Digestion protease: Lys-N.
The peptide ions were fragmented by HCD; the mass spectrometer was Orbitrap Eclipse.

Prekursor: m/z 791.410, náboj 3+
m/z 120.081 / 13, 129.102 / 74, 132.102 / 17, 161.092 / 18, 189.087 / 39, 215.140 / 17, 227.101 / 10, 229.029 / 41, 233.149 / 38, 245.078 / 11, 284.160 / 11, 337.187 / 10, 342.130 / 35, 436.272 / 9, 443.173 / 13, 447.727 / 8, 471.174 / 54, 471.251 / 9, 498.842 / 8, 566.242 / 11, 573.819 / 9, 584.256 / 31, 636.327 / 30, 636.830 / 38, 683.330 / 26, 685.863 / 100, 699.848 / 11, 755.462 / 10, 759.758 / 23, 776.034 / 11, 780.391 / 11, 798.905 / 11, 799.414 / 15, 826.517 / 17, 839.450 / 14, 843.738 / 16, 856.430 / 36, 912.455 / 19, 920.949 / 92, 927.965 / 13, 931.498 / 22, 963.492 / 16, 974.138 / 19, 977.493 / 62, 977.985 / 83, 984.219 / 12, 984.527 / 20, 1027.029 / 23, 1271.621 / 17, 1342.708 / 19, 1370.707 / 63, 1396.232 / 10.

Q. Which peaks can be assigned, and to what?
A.
ion	m/z
y(1)	132.102
y(2)	233.149
y(12)	1342.708
b(11)²⁺	636.327
b(12)	1370.707
b(12)²⁺	685.863
b(14)²⁺	798.905
b(15)²⁺	856.430
b(16)²⁺	920.949
b(17)²⁺	977.493
b(18)²⁺	1027.029
y(2)-H2O	215.140
int. PED	342.130
int. PEDE	471.174
int. PEDEL	584.256
b(11)²⁺+i	636.830
b(14)²⁺+i	799.414

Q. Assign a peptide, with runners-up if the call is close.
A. KALQGREC[Carbamidomethyl]SLQVPEDELVSTL (prob. 0.99)

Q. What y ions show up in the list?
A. y1, y2 and y12.

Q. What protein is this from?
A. Ubiquitin-like protein 4A (UBL4A, P11441), residues 6 to 26.